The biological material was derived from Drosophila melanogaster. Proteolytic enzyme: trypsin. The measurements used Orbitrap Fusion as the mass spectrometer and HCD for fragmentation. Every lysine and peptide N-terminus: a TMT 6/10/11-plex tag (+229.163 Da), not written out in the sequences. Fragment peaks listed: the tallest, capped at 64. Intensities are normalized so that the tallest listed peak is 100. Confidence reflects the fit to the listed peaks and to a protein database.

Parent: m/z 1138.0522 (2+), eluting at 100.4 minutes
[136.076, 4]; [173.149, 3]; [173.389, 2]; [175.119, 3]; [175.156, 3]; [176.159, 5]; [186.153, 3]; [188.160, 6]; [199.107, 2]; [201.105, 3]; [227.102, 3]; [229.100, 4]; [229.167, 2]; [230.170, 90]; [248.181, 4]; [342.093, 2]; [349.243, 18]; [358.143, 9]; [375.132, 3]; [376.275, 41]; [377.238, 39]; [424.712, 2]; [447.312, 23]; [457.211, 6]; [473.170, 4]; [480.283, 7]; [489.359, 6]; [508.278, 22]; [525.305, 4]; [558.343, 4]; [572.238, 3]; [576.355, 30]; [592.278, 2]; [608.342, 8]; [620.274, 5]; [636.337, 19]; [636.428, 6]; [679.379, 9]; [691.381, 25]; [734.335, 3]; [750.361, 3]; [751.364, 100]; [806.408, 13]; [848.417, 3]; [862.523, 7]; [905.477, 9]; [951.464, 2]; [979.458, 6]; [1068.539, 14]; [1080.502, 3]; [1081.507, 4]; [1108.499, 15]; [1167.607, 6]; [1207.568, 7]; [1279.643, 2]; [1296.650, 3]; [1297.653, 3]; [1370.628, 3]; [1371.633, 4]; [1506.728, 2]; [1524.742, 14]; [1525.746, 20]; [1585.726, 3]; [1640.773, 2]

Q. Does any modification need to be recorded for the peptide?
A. None.

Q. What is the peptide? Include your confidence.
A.
- FMQDPMEVYVDDEAK - 0.99

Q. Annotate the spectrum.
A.
| m/z | ion |
|---|---|
| 376.275 | y1 +K |
| 447.312 | y2 +A |
| 576.355 | y3 +E |
| 691.381 | y4 +D |
| 806.408 | y5 +D |
| 905.477 | y6 +V |
| 1068.539 | y7 +Y |
| 1167.607 | y8 +V |
| 1296.650 | y9 +E |
| 1524.742 | y11 +PM |
| 377.238 | b1 +F |
| 508.278 | b2 +M |
| 636.337 | b3 +Q |
| 751.364 | b4 +D |
| 848.417 | b5 +P |
| 979.458 | b6 +M |
| 1108.499 | b7 +E |
| 1207.568 | b8 +V |
| 1370.628 | b9 +Y |
| 558.343 | y3-H2O |
| 1506.728 | y11-H2O |
| 734.335 | b4-NH3 |
| 349.243 | a1 |
| 480.283 | a2 |
| 608.342 | a3 |
| 951.464 | a6 |
| 1080.502 | a7 |
| 201.105 | internal PM-CO |
| 229.100 | internal PM |
| 358.143 | internal PME |
| 375.132 | internal MQD |
| 457.211 | internal PMEV |
| 473.170 | internal DPME |
| 620.274 | internal PMEVY |
| 136.076 | Imm-Y |
| 230.170 | cleaved tag |
| 1081.507 | a7 iso1 |
| 1297.653 | y9 iso1 |
| 1371.633 | b9 iso1 |
| 1525.746 | y11 iso1 |

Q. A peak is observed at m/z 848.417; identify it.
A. Peak m/z 848.417 -> b5: the first 5 residues (FMQDP), charge 1+.

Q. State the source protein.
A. ATP-dependent RNA helicase WM6 (Hel25E, Q27268), residues 239 to 253.